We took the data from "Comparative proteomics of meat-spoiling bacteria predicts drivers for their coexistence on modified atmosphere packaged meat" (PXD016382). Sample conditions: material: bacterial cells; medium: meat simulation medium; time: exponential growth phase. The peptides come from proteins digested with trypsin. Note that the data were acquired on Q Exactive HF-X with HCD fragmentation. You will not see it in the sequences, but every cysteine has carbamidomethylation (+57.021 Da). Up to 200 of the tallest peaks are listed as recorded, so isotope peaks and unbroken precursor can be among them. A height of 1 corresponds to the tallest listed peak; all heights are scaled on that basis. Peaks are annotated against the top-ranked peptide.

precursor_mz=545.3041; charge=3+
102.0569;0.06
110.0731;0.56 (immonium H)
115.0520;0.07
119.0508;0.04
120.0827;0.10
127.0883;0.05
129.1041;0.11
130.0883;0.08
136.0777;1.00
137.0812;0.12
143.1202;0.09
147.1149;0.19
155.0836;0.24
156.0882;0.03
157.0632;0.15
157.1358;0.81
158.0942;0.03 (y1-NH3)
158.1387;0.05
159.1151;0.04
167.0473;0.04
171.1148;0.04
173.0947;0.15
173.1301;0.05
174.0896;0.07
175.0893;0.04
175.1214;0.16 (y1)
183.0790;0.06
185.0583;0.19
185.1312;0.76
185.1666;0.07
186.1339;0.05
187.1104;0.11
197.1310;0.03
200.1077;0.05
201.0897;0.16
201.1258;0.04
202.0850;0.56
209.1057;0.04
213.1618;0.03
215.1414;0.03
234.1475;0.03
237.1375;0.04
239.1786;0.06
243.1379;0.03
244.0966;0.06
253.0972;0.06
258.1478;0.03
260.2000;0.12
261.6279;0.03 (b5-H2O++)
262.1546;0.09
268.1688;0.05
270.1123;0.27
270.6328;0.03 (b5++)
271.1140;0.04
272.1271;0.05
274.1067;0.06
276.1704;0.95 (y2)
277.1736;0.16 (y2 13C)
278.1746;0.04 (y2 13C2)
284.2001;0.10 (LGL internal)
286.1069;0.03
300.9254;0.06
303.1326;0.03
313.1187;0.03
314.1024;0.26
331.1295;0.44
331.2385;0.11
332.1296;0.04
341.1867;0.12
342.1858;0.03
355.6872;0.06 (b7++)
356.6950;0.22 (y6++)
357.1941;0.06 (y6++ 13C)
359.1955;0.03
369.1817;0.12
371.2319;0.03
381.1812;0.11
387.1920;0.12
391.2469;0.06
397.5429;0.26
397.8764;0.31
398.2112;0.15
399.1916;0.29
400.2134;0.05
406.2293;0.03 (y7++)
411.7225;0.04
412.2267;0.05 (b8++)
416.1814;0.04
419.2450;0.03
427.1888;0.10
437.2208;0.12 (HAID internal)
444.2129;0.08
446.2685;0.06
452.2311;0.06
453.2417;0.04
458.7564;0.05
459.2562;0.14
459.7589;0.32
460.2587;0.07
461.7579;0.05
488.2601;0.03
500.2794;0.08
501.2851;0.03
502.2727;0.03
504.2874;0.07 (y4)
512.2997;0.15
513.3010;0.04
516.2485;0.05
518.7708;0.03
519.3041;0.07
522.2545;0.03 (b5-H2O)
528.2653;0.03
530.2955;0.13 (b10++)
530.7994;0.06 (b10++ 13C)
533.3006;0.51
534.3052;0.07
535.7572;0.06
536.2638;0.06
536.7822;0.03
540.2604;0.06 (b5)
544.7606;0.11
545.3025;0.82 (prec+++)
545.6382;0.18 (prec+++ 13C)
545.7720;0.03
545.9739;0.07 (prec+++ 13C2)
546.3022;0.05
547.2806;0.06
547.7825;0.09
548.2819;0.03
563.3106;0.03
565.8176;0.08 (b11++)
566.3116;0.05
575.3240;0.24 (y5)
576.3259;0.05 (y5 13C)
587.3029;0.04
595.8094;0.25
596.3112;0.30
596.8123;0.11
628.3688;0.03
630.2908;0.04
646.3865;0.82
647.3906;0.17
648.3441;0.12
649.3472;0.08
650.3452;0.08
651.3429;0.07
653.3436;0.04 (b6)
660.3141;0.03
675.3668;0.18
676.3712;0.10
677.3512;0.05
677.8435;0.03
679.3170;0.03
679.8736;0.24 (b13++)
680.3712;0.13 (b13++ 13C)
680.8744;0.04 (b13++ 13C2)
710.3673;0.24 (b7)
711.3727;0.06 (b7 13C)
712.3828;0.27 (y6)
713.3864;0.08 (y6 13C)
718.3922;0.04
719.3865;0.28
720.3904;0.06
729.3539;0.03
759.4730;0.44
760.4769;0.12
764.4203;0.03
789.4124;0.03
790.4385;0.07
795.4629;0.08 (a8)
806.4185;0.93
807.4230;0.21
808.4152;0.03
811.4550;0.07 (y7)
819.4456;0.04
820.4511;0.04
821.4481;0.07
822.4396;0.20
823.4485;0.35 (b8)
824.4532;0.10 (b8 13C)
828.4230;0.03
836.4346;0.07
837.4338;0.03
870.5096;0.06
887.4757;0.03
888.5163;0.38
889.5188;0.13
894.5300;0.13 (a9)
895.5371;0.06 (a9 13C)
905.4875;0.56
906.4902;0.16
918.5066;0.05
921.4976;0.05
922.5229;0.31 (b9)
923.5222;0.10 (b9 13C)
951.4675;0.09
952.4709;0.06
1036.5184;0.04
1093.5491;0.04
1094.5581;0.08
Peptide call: RN(-nh3)NATLGLVHAIDTR
Match probability: 35%
Lower-ranked matches: RNN(-nh3)ATLGLVHAIDTR, 35%
Neutral mass: 1632.890 Da